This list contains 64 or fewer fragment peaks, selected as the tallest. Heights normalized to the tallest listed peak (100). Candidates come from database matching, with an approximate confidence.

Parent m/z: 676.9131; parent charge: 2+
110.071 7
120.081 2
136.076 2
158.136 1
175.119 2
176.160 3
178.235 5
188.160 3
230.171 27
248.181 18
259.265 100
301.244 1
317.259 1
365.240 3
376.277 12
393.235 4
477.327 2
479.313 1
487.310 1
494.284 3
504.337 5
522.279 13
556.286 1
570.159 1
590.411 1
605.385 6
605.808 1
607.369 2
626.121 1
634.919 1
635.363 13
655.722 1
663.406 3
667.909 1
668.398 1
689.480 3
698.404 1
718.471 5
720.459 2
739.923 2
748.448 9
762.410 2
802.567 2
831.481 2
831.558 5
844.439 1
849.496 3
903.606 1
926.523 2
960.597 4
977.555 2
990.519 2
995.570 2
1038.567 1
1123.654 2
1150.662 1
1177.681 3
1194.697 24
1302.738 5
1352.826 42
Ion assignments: 376.277 (y1+), 504.337 (y2+), 605.385 (y3+), 718.471 (y4+), 831.558 (y5+), 960.597 (y6+), 393.235 (b1+), 522.279 (b2+), 635.363 (b3+), 748.448 (b4+), 849.496 (b5+), 977.555 (b6+), 487.310 (y2-NH3+), 831.481 (b5-H2O+), 365.240 (a1+), 494.284 (a2+), 607.369 (a3+), 667.909 (precursor-H2O++), 668.398 (precursor-NH3++), 1352.826 (precursor+), 136.076 (imm(Y)), 230.171 (intact tag)
Candidates:
1. [TMT6plex]-YELLTQK[TMT6plex] (99%)
Theoretical neutral mass: 1351.8117 Da
Explained intensity: 43%
Protein: Foldase protein PrsA (prsA, P24327)
Protein positions: 107-113
Organism: Bacillus subtilis
Precursor neutral mass: 1351.812 Da

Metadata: The biological source of the sample is Bacillus subtilis PY79. Conditions of this sample: strain: PY79; material: mature spores; extract: high pH reversed-phase peptide fraction; fraction: 6. Digestion was done with trypsin. Which instrument? Orbitrap Fusion.